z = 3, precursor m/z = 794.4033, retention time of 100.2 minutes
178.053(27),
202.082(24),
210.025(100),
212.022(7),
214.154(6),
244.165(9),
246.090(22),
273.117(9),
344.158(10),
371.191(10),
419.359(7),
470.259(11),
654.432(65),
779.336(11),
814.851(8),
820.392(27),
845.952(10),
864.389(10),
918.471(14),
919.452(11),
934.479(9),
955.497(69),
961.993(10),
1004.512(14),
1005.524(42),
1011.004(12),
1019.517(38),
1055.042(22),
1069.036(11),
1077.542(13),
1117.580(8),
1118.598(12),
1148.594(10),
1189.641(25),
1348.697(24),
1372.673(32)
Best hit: SGGAAQGYAERHDEQAVPVIGLR
Match confidence: 0.90
Mods: none
Molecular formula: C101H161N33O34
Calculated mass: 2380.1884 Da
Mass error: -0.1 ppm
Share of listed intensity explained: 39%
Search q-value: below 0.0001
Neutral mass: 2380.188 Da
Assigned peaks:
y6 654.432
y17 2+ 955.497
y18 2+ 1019.517
y19 2+ 1055.042
b3 202.082
b4 273.117
b5 344.158
b15 2+ 779.336
b16 2+ 814.851
b17 2+ 864.389
y16-NH3 2+ 918.471
y18-NH3 2+ 1011.004

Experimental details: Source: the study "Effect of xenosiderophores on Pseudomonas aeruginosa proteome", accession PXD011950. The sample analysed here came from Pseudomonas aeruginosa PAO1. Conditions of this sample: strain: PAO1; material: cell lysate; medium: iron-starvation medium. The proteins had been digested by trypsin. Acquisition instrument: Q Exactive.